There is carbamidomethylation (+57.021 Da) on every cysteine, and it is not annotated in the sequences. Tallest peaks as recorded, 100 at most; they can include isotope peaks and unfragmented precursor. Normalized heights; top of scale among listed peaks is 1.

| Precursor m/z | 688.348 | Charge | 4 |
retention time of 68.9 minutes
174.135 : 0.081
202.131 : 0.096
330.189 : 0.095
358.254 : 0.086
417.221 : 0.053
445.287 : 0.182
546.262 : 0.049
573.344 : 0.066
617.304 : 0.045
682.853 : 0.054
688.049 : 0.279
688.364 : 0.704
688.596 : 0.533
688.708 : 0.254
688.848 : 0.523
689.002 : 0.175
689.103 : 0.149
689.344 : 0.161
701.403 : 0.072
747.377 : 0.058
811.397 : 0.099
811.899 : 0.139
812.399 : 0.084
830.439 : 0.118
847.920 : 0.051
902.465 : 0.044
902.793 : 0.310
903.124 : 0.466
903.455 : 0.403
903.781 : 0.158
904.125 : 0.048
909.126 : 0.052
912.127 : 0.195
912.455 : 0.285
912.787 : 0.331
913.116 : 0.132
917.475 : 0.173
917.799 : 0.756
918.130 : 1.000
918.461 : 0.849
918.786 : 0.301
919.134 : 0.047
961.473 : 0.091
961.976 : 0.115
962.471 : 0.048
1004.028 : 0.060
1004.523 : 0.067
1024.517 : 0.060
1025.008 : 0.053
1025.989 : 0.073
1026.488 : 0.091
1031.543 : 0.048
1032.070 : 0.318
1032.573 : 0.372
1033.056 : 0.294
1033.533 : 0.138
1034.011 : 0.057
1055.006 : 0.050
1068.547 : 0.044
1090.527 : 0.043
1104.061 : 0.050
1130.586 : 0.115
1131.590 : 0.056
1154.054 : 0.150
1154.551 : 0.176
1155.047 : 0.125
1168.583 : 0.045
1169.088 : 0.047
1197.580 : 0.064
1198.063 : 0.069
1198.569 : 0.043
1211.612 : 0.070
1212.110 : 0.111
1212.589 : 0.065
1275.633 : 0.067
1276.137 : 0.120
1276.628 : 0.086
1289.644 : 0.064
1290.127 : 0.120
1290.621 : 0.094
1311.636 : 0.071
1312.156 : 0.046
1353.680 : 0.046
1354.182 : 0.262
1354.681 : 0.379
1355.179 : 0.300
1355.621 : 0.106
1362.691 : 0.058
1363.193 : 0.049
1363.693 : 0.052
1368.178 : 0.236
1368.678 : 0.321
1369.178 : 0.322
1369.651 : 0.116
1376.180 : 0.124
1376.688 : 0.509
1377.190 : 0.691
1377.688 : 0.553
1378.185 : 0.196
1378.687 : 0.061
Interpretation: RALSQAGEATAGHPEEATVIQAESQAK - almost certain
Modifications: none
Elemental formula: C114H188N36O43
Monoisotopic mass: 2749.3631 Da
Intensity explained: 18%
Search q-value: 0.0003
Protein: A-kinase anchor protein 5 (Akap5, D3YVF0)
Position in protein: 318-344
Neutral mass: 2749.363 Da
Residues whose order the peaks leave open: A2-L3, A6-G7, A9-G12, H13-P14, A17-I20, A26-K27
Peaks accounted for:
m/z 202.131: z2
m/z 330.189: z3
m/z 417.221: z4
m/z 546.262: z5
m/z 617.304: z6
m/z 811.397: z15^2
m/z 961.473: z19^2
m/z 1025.989: z20^2
m/z 1154.054: z23^2
m/z 1197.580: z24^2
m/z 1289.644: z26^2
m/z 174.135: c1
m/z 358.254: c3
m/z 445.287: c4
m/z 573.344: c5
m/z 701.403: c7
m/z 830.439: c8
m/z 1130.586: c12
m/z 682.853: c14^2
m/z 747.377: c15^2
m/z 811.899: c16^2
m/z 1004.028: c20^2
m/z 1211.612: c24^2
m/z 1275.633: c25^2
m/z 1363.693: c14-H
m/z 812.399: c16^2 isotope
m/z 961.976: z19^2 isotope
m/z 962.471: z19^2 2nd isotope
m/z 1004.523: c20^2 isotope
m/z 1026.488: z20^2 isotope
m/z 1131.590: c12 isotope
m/z 1154.551: z23^2 isotope
m/z 1155.047: z23^2 2nd isotope
m/z 1212.110: c24^2 isotope
m/z 1276.137: c25^2 isotope
m/z 1276.628: c25^2 2nd isotope

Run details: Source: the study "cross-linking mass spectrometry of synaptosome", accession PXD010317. The origin of the sample is Mus musculus. The proteins had been digested by trypsin. Tandem mass spectra were obtained on LTQ Orbitrap Elite by means of ETD fragmentation.